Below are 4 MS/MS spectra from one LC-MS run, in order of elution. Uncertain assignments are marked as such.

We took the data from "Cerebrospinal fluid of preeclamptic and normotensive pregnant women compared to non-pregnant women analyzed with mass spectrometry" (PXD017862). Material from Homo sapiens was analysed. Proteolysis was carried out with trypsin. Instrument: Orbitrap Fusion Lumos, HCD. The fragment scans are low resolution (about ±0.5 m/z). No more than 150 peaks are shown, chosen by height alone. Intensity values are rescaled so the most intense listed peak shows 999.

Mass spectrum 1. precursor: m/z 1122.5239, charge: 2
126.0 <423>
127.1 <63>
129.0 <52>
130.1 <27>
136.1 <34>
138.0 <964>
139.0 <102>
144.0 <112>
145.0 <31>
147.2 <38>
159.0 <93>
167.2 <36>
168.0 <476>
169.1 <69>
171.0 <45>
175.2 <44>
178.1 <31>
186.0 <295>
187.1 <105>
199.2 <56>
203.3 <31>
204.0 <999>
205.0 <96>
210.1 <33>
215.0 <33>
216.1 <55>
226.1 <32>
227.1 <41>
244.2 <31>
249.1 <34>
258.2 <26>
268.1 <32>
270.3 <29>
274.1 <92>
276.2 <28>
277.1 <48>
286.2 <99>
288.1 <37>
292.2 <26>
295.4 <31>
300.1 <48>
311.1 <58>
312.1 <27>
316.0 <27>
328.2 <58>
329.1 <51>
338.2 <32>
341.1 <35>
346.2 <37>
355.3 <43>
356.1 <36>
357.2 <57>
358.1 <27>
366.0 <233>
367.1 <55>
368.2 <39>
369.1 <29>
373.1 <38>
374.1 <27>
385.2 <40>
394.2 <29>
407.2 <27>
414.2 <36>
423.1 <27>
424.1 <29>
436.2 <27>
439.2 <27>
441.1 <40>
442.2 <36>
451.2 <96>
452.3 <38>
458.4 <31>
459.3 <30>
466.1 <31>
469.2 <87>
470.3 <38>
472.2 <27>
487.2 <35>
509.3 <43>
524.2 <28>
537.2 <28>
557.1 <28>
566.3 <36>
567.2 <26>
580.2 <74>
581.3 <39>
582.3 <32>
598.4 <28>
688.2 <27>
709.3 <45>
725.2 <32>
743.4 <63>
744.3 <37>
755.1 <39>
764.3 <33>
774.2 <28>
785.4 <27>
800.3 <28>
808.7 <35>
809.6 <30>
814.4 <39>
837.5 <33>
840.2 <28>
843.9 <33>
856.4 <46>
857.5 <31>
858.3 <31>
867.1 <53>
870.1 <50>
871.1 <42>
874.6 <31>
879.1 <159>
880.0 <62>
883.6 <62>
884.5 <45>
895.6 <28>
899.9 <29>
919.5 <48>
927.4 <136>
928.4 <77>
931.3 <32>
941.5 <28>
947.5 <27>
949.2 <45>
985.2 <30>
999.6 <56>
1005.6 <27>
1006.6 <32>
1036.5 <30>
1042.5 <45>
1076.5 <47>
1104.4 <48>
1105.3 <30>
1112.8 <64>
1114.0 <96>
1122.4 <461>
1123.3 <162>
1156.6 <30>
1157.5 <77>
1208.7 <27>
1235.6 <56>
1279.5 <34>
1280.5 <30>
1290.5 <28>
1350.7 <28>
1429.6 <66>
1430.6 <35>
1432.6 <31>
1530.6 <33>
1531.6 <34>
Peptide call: GGTLGTPQTGSEN[+0.9840]DALYEYLR with an M+1 precursor
Assignment confidence: 50%
Not ruled out: GGTLGTPQ[+0.9840]TGSEN[+0.9840]DALYEYLR (30%); GGTLGTPQ[+0.9840]TGSENDALYEYLR with an M+1 precursor (10%)
Either deamidation, or the instrument picked a heavier isotope.
Fragment assignments, assuming the first: [(136.1, "imm(Y)"), (175.2, "y1"), (216.1, "b3"), (288.1, "y2"), (311.1, "b4-H2O"), (451.2, "y3"), (452.3, "y3 iso1"), (469.2, "b6-H2O"), (487.2, "b6"), (566.3, "b7-H2O"), (580.2, "y4"), (743.4, "y5"), (744.3, "y5 iso1"), (785.4, "a9"), (856.4, "y6"), (857.5, "y6 iso1"), (879.1, "y15++"), (927.4, "y7"), (928.4, "y7 iso1"), (1042.5, "y8"), (1114.0, "precursor-NH3++"), (1157.5, "y9"), (1531.6, "y13")]

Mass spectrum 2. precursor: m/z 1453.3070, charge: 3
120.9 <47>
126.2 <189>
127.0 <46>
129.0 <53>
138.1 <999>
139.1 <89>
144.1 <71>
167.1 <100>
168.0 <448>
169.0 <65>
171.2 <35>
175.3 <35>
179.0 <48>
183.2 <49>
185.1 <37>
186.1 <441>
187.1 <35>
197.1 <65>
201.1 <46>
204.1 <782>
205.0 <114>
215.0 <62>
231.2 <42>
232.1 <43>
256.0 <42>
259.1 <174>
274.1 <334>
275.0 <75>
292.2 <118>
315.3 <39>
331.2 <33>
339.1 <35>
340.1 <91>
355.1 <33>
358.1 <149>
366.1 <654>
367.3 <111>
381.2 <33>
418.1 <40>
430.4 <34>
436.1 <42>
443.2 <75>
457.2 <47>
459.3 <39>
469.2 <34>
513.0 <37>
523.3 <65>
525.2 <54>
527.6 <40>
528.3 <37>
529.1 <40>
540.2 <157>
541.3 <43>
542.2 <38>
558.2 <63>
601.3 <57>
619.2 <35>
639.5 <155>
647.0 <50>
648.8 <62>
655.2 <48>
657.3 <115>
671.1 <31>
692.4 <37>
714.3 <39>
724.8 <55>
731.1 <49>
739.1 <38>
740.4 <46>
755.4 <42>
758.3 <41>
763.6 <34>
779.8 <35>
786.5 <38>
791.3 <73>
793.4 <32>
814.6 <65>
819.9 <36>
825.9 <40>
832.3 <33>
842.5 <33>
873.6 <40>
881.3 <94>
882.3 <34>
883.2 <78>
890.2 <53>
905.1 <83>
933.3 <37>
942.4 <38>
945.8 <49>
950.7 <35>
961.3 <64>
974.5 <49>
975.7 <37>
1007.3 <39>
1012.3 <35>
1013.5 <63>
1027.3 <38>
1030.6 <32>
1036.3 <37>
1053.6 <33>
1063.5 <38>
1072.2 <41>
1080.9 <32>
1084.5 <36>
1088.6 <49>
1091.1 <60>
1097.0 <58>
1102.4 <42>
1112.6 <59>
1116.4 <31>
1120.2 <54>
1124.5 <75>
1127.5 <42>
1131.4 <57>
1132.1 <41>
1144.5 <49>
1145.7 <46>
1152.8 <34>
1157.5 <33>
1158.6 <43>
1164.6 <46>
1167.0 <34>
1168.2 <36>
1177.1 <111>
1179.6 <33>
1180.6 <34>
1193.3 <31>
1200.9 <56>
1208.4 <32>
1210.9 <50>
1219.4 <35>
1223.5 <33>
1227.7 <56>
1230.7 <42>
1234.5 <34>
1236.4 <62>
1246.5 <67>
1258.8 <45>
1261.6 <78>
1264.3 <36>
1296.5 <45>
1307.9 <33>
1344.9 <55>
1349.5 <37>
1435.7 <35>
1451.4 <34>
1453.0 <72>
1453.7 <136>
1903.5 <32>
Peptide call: EEVVTVGNSVNEGLNQPTDDSCFDPYTVSHYAVGDEWER
Assignment confidence: 99%
Not ruled out: none
Modifications: none
Intensity explained: 13%
Bond coverage: 13 of 38
Fragment assignments: [(231.2, "a2"), (259.1, "b2"), (340.1, "b3-H2O"), (358.1, "b3"), (457.2, "b4"), (540.2, "b5-H2O"), (541.3, "b5-H2O iso1"), (558.2, "b5"), (619.2, "y4"), (639.5, "b6-H2O"), (657.3, "b6"), (714.3, "b7"), (791.3, "y6"), (890.2, "y7"), (905.1, "y15++"), (961.3, "y8"), (1124.5, "y9"), (1261.6, "y10")]

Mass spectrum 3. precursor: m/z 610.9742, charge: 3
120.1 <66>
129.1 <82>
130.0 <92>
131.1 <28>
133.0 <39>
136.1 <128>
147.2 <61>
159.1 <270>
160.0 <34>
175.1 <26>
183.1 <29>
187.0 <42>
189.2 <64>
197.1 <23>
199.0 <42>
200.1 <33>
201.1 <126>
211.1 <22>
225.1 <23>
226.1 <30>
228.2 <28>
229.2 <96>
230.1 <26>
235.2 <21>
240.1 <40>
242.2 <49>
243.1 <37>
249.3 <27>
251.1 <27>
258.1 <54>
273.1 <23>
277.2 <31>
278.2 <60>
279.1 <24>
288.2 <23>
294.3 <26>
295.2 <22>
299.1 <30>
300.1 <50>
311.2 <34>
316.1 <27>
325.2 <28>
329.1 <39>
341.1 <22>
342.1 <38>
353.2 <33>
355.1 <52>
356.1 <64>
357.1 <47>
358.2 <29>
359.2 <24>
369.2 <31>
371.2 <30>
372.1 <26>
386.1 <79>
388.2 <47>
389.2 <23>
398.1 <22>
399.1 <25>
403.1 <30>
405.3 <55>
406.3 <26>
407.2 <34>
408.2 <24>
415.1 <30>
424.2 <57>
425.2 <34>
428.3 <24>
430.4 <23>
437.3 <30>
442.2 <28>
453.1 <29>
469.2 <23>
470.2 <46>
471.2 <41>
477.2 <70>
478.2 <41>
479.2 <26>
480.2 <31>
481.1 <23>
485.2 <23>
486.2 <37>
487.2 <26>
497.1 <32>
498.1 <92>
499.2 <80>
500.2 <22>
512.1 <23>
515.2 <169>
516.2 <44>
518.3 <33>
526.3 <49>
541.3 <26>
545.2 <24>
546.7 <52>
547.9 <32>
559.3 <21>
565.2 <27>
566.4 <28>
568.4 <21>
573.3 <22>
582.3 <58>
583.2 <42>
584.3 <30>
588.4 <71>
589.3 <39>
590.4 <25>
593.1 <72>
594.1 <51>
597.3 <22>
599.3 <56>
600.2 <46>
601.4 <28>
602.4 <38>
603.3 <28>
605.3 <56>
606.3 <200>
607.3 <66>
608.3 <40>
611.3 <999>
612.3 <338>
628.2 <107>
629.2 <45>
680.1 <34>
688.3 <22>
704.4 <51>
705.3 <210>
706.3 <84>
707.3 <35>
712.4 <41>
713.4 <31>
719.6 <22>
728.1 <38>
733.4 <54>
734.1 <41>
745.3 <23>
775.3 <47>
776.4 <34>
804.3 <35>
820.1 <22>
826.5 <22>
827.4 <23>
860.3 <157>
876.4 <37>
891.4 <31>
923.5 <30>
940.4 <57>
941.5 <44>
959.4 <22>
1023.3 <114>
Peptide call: LDLQEINNWVQAQ[+0.9840]MK
Assignment confidence: 90%
Not ruled out: LDLQEINNWVQ[+0.9840]AQMK (10%)
The site of the modification is ambiguous.
Modifications: deamidation on Q13
Intensity explained: 20%
Bond coverage: 12 of 14
Fragment assignments, assuming the first: [(129.1, "y1-H2O"), (147.2, "y1"), (159.1, "imm(W)"), (201.1, "a2"), (229.2, "b2"), (278.2, "y2"), (342.1, "b3"), (407.2, "y3"), (470.2, "b4"), (599.3, "b5"), (606.3, "y5"), (607.3, "y5 iso1"), (705.3, "y6"), (706.3, "y6 iso1"), (712.4, "b6"), (745.3, "y12++"), (826.5, "b7"), (891.4, "y7"), (940.4, "b8")]

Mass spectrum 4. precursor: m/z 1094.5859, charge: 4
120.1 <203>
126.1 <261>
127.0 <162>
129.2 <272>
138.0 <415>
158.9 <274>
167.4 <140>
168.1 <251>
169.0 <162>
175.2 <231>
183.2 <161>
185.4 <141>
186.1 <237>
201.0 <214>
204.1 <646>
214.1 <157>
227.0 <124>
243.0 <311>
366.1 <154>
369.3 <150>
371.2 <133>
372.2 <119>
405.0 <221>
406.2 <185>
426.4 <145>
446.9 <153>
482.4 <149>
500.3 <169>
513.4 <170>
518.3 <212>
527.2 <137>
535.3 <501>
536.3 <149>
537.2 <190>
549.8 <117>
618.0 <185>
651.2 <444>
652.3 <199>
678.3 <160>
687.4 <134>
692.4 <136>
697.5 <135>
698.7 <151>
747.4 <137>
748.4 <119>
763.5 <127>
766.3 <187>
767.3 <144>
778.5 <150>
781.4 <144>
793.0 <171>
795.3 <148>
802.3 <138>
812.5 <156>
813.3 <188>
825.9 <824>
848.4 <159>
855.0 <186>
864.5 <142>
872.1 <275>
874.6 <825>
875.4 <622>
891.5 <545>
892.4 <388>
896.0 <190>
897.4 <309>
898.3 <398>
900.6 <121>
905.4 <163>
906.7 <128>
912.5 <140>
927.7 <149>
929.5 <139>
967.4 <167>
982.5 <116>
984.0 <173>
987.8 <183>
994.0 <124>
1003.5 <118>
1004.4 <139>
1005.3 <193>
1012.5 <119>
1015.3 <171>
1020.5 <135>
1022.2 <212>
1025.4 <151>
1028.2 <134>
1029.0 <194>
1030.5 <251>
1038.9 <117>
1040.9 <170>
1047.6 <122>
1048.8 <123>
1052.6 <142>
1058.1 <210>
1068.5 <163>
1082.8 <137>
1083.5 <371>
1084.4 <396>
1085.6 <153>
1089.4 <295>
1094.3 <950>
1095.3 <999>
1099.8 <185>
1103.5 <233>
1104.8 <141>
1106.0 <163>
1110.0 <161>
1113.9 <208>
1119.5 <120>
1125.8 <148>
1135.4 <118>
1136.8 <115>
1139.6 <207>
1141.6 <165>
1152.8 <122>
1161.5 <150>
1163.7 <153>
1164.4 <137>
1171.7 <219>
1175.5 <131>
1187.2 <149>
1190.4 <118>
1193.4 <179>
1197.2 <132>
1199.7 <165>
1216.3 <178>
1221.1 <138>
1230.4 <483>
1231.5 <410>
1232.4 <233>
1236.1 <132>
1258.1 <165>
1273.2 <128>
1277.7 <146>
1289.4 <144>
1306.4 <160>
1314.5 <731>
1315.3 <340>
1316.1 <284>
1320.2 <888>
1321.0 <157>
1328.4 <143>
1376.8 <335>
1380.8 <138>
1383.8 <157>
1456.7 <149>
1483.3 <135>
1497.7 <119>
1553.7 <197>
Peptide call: EKLEPITLQSGQSLVLPC[+57.0215]R[+0.9840]PPIGLPPPIIFWMDNSFQR
Assignment confidence: 40%
Not ruled out: EKLEPITLQSGQSLVLPC[+57.0215]RPPIGLPPPIIFWMDNSFQR with an M+1 precursor (40%)
Fragment assignments, assuming the first: [(120.1, "imm(F)"), (158.9, "imm(W)"), (175.2, "y1"), (186.1, "b3++"), (371.2, "b3"), (500.3, "b4"), (537.2, "y4"), (651.2, "y5"), (652.3, "y5 iso1"), (692.4, "b6-H2O"), (766.3, "y6"), (812.5, "b15++"), (825.9, "y13++"), (874.6, "y14++ or y22-H2O+++"), (897.4, "y7"), (1052.6, "b9"), (1083.5, "y8"), (1139.6, "b10"), (1230.4, "y9"), (1231.5, "y9 iso1"), (1258.1, "b23++"), (1314.5, "b24++"), (1320.2, "y22++"), (1376.8, "y23++"), (1456.7, "y11"), (1553.7, "y12")]